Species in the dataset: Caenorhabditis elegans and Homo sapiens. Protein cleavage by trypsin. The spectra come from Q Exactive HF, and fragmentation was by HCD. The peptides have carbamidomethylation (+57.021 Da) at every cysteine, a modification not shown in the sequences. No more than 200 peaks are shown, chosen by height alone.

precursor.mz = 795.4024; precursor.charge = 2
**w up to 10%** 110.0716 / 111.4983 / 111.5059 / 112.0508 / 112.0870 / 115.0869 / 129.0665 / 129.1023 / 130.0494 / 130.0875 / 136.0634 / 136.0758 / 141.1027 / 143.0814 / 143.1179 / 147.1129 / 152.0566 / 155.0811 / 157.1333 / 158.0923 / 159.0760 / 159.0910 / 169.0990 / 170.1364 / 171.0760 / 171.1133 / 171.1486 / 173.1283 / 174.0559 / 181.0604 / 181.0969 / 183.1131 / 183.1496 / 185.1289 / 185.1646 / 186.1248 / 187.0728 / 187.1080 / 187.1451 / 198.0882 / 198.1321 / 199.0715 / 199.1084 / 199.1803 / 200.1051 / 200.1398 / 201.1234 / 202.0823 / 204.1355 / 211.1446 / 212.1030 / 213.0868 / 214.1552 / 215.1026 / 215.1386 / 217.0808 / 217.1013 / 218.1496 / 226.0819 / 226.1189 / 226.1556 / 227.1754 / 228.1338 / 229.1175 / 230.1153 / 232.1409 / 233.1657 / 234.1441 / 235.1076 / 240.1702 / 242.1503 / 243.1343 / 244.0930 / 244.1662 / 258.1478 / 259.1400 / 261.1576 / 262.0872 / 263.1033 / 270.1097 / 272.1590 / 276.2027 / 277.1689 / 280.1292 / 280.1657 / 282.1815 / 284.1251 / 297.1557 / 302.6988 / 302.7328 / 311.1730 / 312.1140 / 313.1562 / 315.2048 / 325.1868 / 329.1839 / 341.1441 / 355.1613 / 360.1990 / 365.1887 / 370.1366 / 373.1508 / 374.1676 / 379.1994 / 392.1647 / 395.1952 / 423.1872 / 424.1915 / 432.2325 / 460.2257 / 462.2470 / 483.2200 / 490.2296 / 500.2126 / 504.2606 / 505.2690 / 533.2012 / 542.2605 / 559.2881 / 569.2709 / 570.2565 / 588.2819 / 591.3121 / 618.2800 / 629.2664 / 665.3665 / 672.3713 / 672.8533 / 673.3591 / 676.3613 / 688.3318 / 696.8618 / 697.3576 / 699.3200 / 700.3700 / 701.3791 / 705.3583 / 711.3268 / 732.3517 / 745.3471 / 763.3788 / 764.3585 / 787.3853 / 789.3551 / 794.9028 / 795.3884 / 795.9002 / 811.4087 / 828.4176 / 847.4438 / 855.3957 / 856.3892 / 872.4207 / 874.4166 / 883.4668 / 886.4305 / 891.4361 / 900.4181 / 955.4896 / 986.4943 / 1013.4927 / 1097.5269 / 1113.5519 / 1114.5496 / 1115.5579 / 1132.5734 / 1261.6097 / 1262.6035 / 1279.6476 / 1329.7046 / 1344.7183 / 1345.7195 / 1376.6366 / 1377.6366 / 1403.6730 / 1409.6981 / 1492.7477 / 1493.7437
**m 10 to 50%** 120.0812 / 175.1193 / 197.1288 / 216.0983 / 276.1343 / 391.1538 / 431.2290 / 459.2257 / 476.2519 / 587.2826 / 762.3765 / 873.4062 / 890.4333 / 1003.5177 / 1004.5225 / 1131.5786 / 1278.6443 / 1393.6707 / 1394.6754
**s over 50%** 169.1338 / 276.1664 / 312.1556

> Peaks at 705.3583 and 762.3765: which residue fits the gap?
The gap comes to 57.0182. The residue that fits is glycine (G), residue mass 57.0215.

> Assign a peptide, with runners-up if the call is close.
PVDFQIQGNSLDTR, almost certain

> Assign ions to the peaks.
175.1193 → y1
276.1664 → y2
591.3121 → y5
705.3583 → y6
762.3765 → y7
890.4333 → y8
1003.5177 → y9
1131.5786 → y10
1278.6443 → y11
1393.6707 → y12
1492.7477 → y13
197.1288 → b2
312.1556 → b3
459.2257 → b4
587.2826 → b5
700.3700 → b6
828.4176 → b7
158.0923 → y1-NH3
259.1400 → y2-NH3
374.1676 → y3-NH3
688.3318 → y6-NH3
745.3471 → y7-NH3
872.4207 → y8-H2O
873.4062 → y8-NH3
986.4943 → y9-NH3
1114.5496 → y10-NH3
1261.6097 → y11-NH3
1376.6366 → y12-NH3
569.2709 → b5-H2O
570.2565 → b5-NH3
811.4087 → b7-NH3
169.1338 → a2
431.2290 → a4
559.2881 → a5
672.3713 → a6
173.1283 → int. SL-CO
183.1131 → int. SL-H2O
187.1080 → int. VD-CO
199.0715 → int. DT-H2O
201.1234 → int. SL
202.0823 → int. NS
214.1552 → int. QI-CO
215.1026 → int. VD
217.0808 → int. DT
229.1175 → int. LD
235.1076 → int. DF-CO
242.1503 → int. QI
263.1033 → int. DF
276.1343 → int. FQ
490.2296 → int. VDFQ
112.0870 → R-NH3 immonium
120.0812 → F immonium
170.1364 → a2 13C
198.1321 → b2 13C
277.1689 → y2 13C
313.1562 → b3 13C
432.2325 → a4 13C
460.2257 → b4 13C
588.2819 → b5 13C
701.3791 → b6 13C
763.3788 → y7 13C
874.4166 → y8-NH3 13C
891.4361 → y8 13C
1004.5225 → y9 13C
1115.5579 → y10-NH3 13C
1132.5734 → y10 13C
1262.6035 → y11-NH3 13C
1279.6476 → y11 13C
1377.6366 → y12-NH3 13C
1394.6754 → y12 13C
1493.7437 → y13 13C

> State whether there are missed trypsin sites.
Zero.

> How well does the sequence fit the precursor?
+3.6 ppm, based on a calculated m/z of 795.3995.